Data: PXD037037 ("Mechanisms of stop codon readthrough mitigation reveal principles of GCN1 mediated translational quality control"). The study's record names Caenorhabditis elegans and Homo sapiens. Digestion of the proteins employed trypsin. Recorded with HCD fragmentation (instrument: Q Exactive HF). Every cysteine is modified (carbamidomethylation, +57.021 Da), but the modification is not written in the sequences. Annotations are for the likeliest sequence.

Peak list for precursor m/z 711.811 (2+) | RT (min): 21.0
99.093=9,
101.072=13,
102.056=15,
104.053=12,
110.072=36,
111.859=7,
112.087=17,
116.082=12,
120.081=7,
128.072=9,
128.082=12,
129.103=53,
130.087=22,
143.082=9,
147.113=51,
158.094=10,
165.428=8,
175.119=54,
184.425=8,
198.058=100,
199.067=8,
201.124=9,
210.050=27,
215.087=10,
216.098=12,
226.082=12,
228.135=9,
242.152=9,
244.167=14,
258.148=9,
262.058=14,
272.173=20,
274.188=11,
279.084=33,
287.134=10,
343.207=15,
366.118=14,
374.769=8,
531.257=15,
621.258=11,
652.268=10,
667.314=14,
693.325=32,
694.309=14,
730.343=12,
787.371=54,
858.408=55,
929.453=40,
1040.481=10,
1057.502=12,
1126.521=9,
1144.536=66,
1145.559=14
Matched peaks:
- 175.119: y1 +R
- 272.173: y2 +P
- 343.207: y3 +A
- 730.343: y7
- 787.371: y8 +G
- 858.408: y9 +A
- 929.453: y10 +A
- 1057.502: y11 +Q
- 1144.536: y12 +S
- 279.084: b2 +MM[Oxidation]
- 366.118: b3 +S
- 158.094: y1-NH3
- 1040.481: y11-NH3
- 1126.521: y12-H2O
- 215.087: b2-CH4SO
- 287.134: internal SQA
- 101.072: imm(Q)
- 102.056: imm(E)
- 104.053: imm(M)
- 112.087: imm(R-NH3)
Likeliest peptide: MM[Oxidation]SQAAGGSNEAPR - likely; else M[Oxidation]MSQAAGGSNEAPR - long shot
Organism: Caenorhabditis elegans